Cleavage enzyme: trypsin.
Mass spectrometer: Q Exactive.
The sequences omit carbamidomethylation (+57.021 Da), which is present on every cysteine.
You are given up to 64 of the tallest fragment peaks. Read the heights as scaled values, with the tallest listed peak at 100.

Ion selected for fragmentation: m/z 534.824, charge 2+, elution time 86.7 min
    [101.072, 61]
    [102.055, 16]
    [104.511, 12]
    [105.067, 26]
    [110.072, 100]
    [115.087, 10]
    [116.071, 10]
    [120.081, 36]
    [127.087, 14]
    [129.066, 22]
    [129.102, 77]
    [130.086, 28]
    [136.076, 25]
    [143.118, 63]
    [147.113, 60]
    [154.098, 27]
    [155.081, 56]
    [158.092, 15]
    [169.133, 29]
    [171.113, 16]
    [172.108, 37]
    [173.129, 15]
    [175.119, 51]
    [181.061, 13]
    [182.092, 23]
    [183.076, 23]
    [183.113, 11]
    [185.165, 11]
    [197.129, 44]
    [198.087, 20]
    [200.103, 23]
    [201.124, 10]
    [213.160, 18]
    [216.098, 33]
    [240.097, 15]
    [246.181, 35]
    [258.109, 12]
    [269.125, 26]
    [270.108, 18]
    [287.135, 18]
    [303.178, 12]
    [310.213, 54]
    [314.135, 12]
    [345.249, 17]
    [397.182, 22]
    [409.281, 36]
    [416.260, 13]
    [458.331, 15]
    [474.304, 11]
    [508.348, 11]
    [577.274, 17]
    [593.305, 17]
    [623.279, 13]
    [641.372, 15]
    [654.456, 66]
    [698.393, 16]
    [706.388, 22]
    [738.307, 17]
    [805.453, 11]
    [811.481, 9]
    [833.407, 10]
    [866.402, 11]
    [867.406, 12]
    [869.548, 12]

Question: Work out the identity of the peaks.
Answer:
m/z 129.102: y1-H2O
m/z 654.456: y6
m/z 101.072: a1
m/z 147.113: y1
m/z 310.213: int(PVL)
m/z 172.108: a2
m/z 409.281: int(PVLV)
m/z 246.181: y2
m/z 130.086: y1-NH3
m/z 269.125: b3-H2O
m/z 200.103: b2
m/z 182.092: b2-H2O
m/z 183.076: b2-NH3
m/z 706.388: b7-H2O
m/z 397.182: b4-H2O
m/z 287.135: b3
m/z 270.108: b3-NH3
m/z 345.249: y3
m/z 593.305: b6-H2O
m/z 458.331: y4
m/z 869.548: y8
m/z 805.453: b8-H2O
m/z 508.348: int(PVLVV)

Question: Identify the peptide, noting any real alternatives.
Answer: QASQPVLVVK (confidence 99%)